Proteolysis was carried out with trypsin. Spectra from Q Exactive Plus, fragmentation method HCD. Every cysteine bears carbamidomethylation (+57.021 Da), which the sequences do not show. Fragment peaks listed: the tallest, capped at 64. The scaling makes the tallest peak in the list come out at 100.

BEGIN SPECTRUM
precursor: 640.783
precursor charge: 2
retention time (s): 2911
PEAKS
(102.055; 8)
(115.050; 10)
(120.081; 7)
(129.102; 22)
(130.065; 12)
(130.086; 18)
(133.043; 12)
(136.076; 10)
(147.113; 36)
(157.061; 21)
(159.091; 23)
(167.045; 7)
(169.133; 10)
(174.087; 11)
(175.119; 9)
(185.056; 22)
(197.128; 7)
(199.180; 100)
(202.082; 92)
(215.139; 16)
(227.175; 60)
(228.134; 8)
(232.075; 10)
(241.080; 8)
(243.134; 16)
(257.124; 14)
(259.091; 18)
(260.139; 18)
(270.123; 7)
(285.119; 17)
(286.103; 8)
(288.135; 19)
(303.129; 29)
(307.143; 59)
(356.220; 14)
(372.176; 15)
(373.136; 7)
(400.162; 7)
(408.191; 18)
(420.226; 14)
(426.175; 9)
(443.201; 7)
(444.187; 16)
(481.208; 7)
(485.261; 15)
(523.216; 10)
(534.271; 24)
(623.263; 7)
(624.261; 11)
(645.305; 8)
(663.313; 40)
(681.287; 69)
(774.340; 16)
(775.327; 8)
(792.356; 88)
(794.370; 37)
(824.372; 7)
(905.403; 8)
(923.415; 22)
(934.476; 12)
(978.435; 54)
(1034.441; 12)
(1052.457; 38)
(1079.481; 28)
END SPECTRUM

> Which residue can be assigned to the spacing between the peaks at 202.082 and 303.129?
The gap comes to 101.047. The residue that fits is threonine (T), residue mass 101.048.

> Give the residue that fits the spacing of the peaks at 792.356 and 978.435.
That is a gap of 186.079, so it matches tryptophan (W) (residue mass 186.079).

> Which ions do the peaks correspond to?
147.11 (y1 +K) | 307.14 (y2 +C) | 420.23 (y3 +L) | 534.27 (y4 +N) | 663.31 (y5 +E) | 792.36 (y6 +E) | 978.44 (y7 +W) | 1079.48 (y8 +T) | 202.08 (b2 +SN) | 303.13 (b3 +T) | 129.10 (y1-18) | 130.09 (y1-17) | 645.31 (y5-18) | 774.34 (y6-18) | 775.33 (y6-17) | 481.21 (y7-17^2) | 185.06 (b2-17) | 285.12 (b3-18) | 286.10 (b3-17) | 174.09 (a2) | 228.13 (internal NL) | 241.08 (internal EE-18) | 259.09 (internal EE) | 260.14 (internal TW-28) | 270.12 (internal TW-18) | 288.14 (internal TW) | 373.14 (internal EEN) | 102.06 (imm E) | 133.04 (imm C(cam)) | 159.09 (imm W)

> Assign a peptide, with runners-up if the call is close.
#1 SNTWEENLCK | 99%

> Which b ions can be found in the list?
b2 and b3.

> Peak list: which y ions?
y1, y2, y3, y4, y5, y6, y7 and y8.

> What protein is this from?
Spindle pole protein (GL50803_0021444, A8BED1, Giardia intestinalis), residues 248 to 257.